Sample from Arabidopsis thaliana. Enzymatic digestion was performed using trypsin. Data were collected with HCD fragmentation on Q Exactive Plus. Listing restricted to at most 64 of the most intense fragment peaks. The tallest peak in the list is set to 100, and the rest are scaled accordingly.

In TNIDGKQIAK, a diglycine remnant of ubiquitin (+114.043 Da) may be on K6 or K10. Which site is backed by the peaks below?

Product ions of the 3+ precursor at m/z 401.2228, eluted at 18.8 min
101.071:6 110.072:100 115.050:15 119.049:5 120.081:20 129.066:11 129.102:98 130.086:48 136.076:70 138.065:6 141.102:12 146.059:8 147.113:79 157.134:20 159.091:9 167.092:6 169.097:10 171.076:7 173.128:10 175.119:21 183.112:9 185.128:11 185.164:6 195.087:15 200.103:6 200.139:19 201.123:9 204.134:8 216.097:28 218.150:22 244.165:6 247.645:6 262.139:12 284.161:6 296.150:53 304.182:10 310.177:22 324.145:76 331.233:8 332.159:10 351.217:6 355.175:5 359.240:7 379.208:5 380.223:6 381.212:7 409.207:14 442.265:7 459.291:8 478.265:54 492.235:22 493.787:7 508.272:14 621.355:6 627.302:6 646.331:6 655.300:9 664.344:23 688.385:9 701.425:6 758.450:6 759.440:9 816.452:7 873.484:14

K6 accounts for y1 at 147.113, y2 at 218.150 and y4 at 459.291, which K10 cannot do. The location is K6: TNIDGK(+114.04)QIAK.

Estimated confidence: confident
Fragment assignments: 147.11 is y1, 218.15 is y2, 331.23 is y3, 459.29 is y4, 701.43 is y5, 351.22 is y5²⁺, 758.45 is y6, 873.48 is y7, 493.79 is y8²⁺, 216.10 is b2, 129.10 is y1-H2O, 130.09 is y1-NH3, 200.14 is y2-H2O, 201.12 is y2-NH3, 442.27 is y4-NH3, 101.07 is imm(Q)